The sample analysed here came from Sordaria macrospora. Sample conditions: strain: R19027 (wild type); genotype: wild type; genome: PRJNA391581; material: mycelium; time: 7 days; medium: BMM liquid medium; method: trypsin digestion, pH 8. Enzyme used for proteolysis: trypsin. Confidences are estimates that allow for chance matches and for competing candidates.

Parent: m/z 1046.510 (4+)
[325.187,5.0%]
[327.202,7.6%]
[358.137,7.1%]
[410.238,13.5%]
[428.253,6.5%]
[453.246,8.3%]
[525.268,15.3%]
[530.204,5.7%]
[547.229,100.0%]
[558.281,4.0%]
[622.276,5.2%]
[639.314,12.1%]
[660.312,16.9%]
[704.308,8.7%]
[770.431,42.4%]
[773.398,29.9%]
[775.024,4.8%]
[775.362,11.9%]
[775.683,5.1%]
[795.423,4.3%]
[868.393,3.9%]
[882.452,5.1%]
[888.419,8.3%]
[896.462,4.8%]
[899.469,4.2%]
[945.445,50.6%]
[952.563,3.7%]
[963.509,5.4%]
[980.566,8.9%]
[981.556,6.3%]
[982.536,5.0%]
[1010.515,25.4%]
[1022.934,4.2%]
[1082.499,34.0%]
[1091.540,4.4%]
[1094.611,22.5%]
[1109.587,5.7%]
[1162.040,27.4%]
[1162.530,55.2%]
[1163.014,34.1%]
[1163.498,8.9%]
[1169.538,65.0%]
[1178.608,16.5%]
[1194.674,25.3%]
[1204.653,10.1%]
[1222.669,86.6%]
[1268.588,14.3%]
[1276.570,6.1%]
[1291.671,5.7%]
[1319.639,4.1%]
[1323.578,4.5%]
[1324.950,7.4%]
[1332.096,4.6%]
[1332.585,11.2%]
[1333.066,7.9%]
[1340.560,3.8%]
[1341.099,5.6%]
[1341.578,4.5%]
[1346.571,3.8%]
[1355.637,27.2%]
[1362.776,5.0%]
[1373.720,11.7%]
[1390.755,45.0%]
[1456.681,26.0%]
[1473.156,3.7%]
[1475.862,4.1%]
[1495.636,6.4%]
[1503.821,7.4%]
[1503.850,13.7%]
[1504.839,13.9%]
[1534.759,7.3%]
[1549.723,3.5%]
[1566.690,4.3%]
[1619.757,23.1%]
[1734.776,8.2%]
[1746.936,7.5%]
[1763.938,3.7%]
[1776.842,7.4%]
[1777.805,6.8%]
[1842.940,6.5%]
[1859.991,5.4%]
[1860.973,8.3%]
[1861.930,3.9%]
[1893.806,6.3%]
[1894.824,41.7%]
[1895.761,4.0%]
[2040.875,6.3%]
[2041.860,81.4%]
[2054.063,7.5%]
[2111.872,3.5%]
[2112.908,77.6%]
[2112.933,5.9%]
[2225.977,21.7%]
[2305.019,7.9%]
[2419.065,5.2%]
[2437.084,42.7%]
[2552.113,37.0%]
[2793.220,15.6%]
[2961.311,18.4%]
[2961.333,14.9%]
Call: IVNTWRPLNQPALQDNPLAFC[+57.0215]DYTSVSHGDLLPC[+57.0215]DR
Reliability: 99%
Alternative assignments: n/a
Monoisotopic mass: 4182.0051 Da
Intensity explained: 74%
Bonds covered: 27 of 35
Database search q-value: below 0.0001
Source protein: Methyltransferase (SMACR_07006, A0A8S8ZRQ7)
Organism: Sordaria macrospora
Neutral mass: 4182.011 Da
Stretches of unproven order: I1-N3, W5-R6, P7-L8, P11-A12, P33-R36
Assigned peaks: 547.229 = y4 | 660.312 = y5 | 773.398 = y6 | 888.419 = y7 | 945.445 = y8 | 1082.499 = y9 | 1169.538 = y10 | 1268.588 = y11 | 1355.637 = y12 | 1456.681 = y13 | 1619.757 = y14 | 1734.776 = y15 | 1894.824 = y16 | 2041.860 = y17 | 2112.908 = y18 | 2225.977 = y19 | 1162.040 = y20++ | 775.024 = y20+++ | 2437.084 = y21 | 2552.113 = y22 | 1276.570 = y22++ | 2961.333 = y26 | 327.202 = b3 | 428.253 = b4 | 770.431 = b6 | 980.566 = b8 | 1094.611 = b9 | 1222.669 = b10 | 1390.755 = b12 | 1503.850 = b13 | 1746.936 = b15 | 1860.973 = b16 | 530.204 = y4-NH3 | 2305.019 = y20-H2O | 2419.065 = y21-H2O | 1332.096 = y23-NH3++ | 1776.842 = y31-NH3++ | 410.238 = b4-H2O | 1204.653 = b10-H2O | 1373.720 = b12-NH3 | 1842.940 = b16-H2O | 2054.063 = b18-NH3 | 1194.674 = a10 | 325.187 = int(PLN) | 358.137 = int(QDN) | 453.246 = int(PLNQ) | 525.268 = int(PALQD) | 558.281 = int(NTWR) | 704.308 = int(PLAFC[+57.0215]D) | 775.362 = y20+++ isotope